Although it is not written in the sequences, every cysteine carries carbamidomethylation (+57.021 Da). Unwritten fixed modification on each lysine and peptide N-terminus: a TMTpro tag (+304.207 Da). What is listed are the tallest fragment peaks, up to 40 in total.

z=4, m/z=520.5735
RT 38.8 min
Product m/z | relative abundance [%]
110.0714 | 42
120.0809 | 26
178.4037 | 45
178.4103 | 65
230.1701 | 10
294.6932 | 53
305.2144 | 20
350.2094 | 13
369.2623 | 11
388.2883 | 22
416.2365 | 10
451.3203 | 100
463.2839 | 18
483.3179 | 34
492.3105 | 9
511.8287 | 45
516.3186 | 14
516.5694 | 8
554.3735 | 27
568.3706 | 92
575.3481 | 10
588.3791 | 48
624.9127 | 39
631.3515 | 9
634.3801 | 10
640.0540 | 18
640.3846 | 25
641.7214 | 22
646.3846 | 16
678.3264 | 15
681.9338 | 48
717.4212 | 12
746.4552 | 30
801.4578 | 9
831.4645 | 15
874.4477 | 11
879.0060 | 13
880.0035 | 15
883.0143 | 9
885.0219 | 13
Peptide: KIDGLLNEHK
Assignment confidence: 0.99
Modified residues: only the fixed ones
Molecular formula: C75[13C]21H162N18[15N]6O25
Error: -1.0 ppm
Explained intensity: 60%
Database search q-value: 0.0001
Protein: Proline-rich protein 12 (PRR12, Q9ULL5)
Measured neutral mass: 2078.265 Da
What each peak is: 451.3203 [y1], 568.3706 [b5²⁺], 294.6932 [y2²⁺], 681.9338 [b7²⁺], 588.3791 [y2], 511.8287 [b4²⁺], 110.0714 [H immonium], 624.9127 [b6²⁺], 483.3179 [b3²⁺], 746.4552 [b8²⁺], 305.2144 [intact tag], 831.4645 [y4], 516.3186 [prec-NH3⁴⁺], 350.2094 [y3-H2O²⁺], 717.4212 [y3], 369.2623 [b1²⁺], 416.2365 [y4²⁺], 516.5694 [prec-NH3⁴⁺ 13C]

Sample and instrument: Sample organism: Homo sapiens. Digest: trypsin. Acquired on Orbitrap Fusion Lumos with HCD.